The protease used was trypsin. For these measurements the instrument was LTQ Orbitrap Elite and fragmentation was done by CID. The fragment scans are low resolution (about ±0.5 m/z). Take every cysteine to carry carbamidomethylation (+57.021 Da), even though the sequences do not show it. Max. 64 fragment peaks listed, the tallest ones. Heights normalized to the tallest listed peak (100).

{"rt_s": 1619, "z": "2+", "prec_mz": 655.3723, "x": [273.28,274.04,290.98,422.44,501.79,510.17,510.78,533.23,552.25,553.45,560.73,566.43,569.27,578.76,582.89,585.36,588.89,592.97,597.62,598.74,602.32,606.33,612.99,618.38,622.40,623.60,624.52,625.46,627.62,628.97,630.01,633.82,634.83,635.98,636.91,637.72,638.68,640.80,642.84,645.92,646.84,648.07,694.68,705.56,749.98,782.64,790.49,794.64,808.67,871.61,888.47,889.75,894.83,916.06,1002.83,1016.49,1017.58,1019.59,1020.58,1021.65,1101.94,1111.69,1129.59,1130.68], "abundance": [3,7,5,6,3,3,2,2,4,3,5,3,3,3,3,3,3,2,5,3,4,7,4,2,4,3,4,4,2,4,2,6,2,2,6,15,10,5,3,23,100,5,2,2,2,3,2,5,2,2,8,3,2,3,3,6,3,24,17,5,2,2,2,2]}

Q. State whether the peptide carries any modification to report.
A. Yes - a heavy SILAC label on R2 and a heavy SILAC label on R11.

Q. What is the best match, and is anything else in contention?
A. {"QR[+6.0201]PQATAEQIR[+6.0201]": "99%"}

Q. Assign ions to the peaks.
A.
mz,ion
273.28,b2-H2O
422.44,y3
569.27,b5-H2O
622.40,y5
646.84,prec-H2O++
888.47,b8
1016.49,b9
1017.58,b9 M+1
1019.59,y9
1020.58,y9 M+1
1111.69,b10-H2O
1129.59,b10

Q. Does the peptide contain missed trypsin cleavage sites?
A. No missed sites.

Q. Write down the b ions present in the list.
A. b8, b9 and b10.

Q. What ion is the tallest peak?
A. m/z 646.84 is prec-H2O++: the whole peptide after loss of water.